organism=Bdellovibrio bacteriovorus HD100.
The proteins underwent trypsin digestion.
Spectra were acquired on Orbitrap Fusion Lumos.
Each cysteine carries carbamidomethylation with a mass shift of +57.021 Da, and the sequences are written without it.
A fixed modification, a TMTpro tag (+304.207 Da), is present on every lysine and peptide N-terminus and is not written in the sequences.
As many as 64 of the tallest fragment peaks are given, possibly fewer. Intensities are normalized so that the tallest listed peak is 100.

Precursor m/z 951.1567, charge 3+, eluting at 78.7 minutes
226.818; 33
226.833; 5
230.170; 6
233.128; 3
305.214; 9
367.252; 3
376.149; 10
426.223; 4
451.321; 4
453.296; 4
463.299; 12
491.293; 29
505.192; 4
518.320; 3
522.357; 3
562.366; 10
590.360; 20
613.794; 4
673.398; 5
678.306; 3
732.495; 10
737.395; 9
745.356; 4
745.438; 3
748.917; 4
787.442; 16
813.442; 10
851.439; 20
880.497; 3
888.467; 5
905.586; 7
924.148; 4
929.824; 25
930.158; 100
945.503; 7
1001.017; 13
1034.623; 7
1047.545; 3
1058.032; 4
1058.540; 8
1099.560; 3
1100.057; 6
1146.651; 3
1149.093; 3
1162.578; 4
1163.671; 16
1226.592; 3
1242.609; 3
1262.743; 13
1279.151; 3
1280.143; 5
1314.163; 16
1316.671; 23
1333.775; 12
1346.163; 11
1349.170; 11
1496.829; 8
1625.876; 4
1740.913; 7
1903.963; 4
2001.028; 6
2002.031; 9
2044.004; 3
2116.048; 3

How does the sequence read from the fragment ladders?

The precursor m/z of 951.1567 at charge 3+ translates to a neutral mass of 2850.448 Da.

We read the y series from the C-terminus, starting from water plus a proton (19.018):
y ion 905.586: +886.568 = residues left unassigned
y ion 1034.623: +129.037 = E
y ion 1163.671: +129.048 = E
y ion 1262.743: +99.072 = V
y ion 1333.775: +71.032 = A
y ion 1496.829: +163.054 = Y
y ion 1625.876: +129.047 = E
y ion 1740.913: +115.037 = D
y ion 1903.963: +163.050 = Y
y ion 2001.028: +97.065 = P
Subtracting the last y ion from MH+: 850.43 = residues left unassigned

Series: b; read from: N-terminus; start: a proton (1.007):
b1 491.293: +490.286 = W with the terminal +304.21
b2 590.360: +99.067 = V
b3 737.395: +147.035 = M(+15.99)
b4 851.439: +114.044 = N
b ion 1226.592: +375.153 = residues left unassigned

These steps get as far as WVM(ox)NPYDEYAVEE<886.568>, leaving the gaps open.

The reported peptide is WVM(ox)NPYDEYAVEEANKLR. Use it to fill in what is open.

Gap 886.568 -> ANK(tmtpro)LR (886.567)
Total: 2850.451 Da calculated, 2850.448 Da from the precursor.

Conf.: 99%
Peak annotations: whole tag 305.214, int(PYD) 376.149, y5^2 453.296, a1 463.299, b1 491.293, int(PYDE) 505.192, a2 562.366, b2 590.360, b3-CH4SO 673.398, b3 737.395, y10^2 748.917, b4-CH4SO 787.442, y11^2 813.442, b4 851.439, y5 905.586, prec-CH4SO^3 929.824, y14^2 1001.017, y6 1034.623, y15^2 1058.032, y15^2 M+1 1058.540, y7-NH3 1146.651, b7-CH4SO 1162.578, y7 1163.671, b7 1226.592, y8 1262.743, y9 1333.775, y10 1496.829, y11 1625.876, y12 1740.913, y13 1903.963, y14 2001.028, y14 M+1 2002.031